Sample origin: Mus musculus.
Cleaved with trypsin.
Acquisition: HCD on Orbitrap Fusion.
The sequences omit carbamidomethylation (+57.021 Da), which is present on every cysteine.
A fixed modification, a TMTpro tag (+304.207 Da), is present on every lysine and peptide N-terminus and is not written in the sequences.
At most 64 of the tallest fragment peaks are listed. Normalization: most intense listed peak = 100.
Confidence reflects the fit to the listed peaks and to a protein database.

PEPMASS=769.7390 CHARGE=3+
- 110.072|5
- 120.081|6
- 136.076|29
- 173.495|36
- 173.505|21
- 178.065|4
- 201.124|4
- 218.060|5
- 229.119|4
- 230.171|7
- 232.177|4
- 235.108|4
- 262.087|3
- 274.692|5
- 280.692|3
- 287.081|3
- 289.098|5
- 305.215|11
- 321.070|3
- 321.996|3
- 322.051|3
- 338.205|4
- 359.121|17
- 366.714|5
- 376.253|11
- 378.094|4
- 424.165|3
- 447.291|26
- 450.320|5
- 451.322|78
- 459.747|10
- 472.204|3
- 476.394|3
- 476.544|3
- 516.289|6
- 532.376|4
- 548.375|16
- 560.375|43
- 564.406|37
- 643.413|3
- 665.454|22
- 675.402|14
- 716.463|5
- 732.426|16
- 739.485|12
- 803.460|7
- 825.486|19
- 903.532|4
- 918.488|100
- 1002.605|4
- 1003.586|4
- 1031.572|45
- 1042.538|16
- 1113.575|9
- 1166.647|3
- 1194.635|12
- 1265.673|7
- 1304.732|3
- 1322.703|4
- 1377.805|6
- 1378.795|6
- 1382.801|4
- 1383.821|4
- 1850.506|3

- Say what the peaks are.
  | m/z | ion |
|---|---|
| 451.32 | y1 |
| 564.41 | y2 |
| 665.45 | y3 |
| 825.49 | y4 |
| 1042.54 | y6 |
| 1113.58 | y7 |
| 376.25 | b1 |
| 447.29 | b2 |
| 560.38 | b3 |
| 675.40 | b4 |
| 732.43 | b5 |
| 803.46 | b6 |
| 918.49 | b7 |
| 1031.57 | b8 |
| 1194.64 | b9 |
| 1265.67 | b10 |
| 1322.70 | b11 |
| 532.38 | a3 |
| 1166.65 | a9 |
| 201.12 | int. LN(deam)-CO |
| 218.06 | int. GC |
| 229.12 | int. LN(deam) |
| 235.11 | int. YA |
| 262.09 | int. CT |
| 289.10 | int. AGC |
| 321.07 | int. CC |
| 359.12 | int. N(deam)GAD |
| 378.09 | int. GCC |
| 136.08 | immonium Y |
| 305.22 | tag ion |

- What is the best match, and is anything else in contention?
  - AALN(deam)GADIYAGCCTLK (0.99)

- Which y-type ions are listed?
  y1, y2, y3, y4, y6 and y7.

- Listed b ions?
  b1, b2, b3, b4, b5, b6, b7, b8, b9, b10 and b11.